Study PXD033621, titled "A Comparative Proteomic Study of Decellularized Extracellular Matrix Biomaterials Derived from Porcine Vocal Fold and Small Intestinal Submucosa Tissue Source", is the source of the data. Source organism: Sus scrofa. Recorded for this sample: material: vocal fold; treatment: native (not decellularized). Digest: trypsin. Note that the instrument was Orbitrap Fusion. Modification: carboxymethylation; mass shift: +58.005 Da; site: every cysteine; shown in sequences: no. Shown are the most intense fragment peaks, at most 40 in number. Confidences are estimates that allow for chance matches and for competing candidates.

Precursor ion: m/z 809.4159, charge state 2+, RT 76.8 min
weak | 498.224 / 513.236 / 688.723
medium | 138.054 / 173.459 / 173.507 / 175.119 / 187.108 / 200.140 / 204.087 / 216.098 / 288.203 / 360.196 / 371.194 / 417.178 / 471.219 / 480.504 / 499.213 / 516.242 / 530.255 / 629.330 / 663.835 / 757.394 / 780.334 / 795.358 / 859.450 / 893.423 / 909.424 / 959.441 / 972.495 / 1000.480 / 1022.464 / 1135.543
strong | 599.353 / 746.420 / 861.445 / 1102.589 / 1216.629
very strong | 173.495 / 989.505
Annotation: 175.119 (y(1)), 288.203 (y(2)), 599.353 (y(5)), 746.420 (y(6)), 861.445 (y(7)), 989.505 (y(8)), 1102.589 (y(9)), 1216.629 (y(10)), 187.108 (b(2)), 516.242 (b(5)), 629.330 (b(6)), 499.213 (b(5)-NH3), 216.098 (int(SQ)), 471.219 (int(NIQD))
Candidates:
#1 VSSQNIQDFPS[+27.9949]VLR [85%]
Formula: C70H112N20O24; Calculated mass: 1616.8158 Da; Precursor mass error: +0.9 ppm; Share of listed intensity explained: 48%; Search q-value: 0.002; Neutral mass: 1616.817 Da; Order not fixed by the main ion series: V1-S2, S3-Q4, P10-V12